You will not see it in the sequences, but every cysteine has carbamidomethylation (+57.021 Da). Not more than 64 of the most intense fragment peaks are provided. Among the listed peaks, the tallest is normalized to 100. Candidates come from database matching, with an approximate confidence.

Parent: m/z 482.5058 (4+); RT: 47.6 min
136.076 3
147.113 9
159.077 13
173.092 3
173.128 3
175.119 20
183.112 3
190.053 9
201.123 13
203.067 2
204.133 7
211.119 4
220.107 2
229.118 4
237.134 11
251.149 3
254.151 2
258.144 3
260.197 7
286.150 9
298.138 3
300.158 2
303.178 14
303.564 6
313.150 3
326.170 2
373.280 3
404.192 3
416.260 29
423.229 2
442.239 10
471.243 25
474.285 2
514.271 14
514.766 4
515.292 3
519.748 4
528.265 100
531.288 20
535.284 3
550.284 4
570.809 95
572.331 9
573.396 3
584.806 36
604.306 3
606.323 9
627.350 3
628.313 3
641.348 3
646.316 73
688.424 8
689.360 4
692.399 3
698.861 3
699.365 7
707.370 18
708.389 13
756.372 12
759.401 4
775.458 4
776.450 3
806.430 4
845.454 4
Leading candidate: ARVDVERDNLLDDLQR (0.99)
Modified residues: none
Molecular formula: C79H135N27O29
Theoretical neutral mass: 1925.9919 Da
Matched intensity: 54%
Cleavages seen: 9 of 15
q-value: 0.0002
Protein match: Desmin (DES, P17661)
Position in protein: 174-189
Protein's organism: Homo sapiens
Order not shown by the fragments: A1-D4, V5-D8
Ion assignments: 175.12: y1+ | 303.18: y2+ | 416.26: y3+ | 531.29: y4+ | 646.32: y5+ | 759.40: y6+ | 442.24: b4+ | 471.24: b8++ | 528.27: b9++ | 584.81: b10++ | 641.35: b11++ | 698.86: b12++ | 756.37: b13++ | 286.15: y2-NH3+ | 211.12: b2-NH3+ | 519.75: b9-NH3++ | 201.12: internal-VE-CO | 229.12: internal-VE

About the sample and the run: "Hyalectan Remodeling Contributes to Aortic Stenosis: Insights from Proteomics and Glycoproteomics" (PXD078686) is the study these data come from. Material from Homo sapiens was analysed. Conditions of this sample: material: aortic valve leaflet; extract: 4 M guanidine hydrochloride extract (core matrisome), deglycosylated. The digesting enzyme was trypsin. The instrument was Q Exactive HF, and the fragmentation method was HCD.